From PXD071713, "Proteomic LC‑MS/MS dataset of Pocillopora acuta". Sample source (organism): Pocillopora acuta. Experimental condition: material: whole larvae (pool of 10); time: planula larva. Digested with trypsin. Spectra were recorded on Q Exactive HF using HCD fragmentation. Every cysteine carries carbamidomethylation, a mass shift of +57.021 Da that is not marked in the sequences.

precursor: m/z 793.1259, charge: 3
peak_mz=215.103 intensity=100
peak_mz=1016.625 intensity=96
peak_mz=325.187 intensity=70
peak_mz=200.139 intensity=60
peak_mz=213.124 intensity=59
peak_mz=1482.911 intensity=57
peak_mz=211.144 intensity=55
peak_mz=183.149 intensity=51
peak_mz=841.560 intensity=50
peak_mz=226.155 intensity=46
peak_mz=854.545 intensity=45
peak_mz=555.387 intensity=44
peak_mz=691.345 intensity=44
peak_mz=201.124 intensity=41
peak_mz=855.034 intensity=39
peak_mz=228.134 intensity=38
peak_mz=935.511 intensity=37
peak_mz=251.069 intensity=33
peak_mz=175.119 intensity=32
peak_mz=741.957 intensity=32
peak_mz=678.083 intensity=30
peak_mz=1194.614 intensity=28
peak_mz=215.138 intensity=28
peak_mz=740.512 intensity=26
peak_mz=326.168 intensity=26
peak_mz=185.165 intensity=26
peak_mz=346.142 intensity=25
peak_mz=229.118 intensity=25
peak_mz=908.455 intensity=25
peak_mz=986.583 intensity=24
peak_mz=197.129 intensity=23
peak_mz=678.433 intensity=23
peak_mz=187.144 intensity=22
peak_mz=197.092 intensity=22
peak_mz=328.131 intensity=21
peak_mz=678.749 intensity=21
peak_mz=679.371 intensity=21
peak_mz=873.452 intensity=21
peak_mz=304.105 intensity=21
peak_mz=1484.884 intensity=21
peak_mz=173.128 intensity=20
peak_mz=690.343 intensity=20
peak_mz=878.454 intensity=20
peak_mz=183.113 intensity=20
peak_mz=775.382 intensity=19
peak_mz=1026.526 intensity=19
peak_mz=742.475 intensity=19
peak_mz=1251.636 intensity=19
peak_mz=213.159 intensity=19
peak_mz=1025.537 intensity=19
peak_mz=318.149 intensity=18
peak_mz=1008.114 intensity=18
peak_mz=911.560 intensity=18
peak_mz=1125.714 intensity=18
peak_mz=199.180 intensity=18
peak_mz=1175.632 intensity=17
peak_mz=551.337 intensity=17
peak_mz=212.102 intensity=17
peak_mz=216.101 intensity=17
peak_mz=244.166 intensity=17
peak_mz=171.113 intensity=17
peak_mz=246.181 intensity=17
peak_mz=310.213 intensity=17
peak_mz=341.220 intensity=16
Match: (+42.01)-ATMPLNPKPFLNGLTGKPVIVK 0.90
Elemental formula: C111H185N27O28S; Theoretical neutral mass: 2376.3603 Da; Intensity explained: 38%; Backbone bonds with an ion: 10 of 21; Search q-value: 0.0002; Protein match: Sm protein F (PMEA_00004991, A0AAU9WC89); Measured neutral mass: 2376.356 Da; Stretches of unproven order: A1-T2, P4-L5, P7-K8, P9-L11, N12-L14, G16-K17, P18-I20, V21-K22
Peaks accounted for: b2 at 215.103, y19(2+) at 1016.625, PLN internal at 325.187, y14 at 1482.911, y8 at 841.560, y16(2+) at 854.545, y5 at 555.387, y14(2+) at 741.957, y19(3+) at 678.083, y7 at 740.512, b3 at 346.142, b2-H2O at 197.092, b3-H2O at 328.131, b8-NH3 at 878.454, a3 at 318.149, y19-NH3(2+) at 1008.114, y17(2+) at 911.560, y11 at 1125.714, y2 at 246.181, PVI internal at 310.213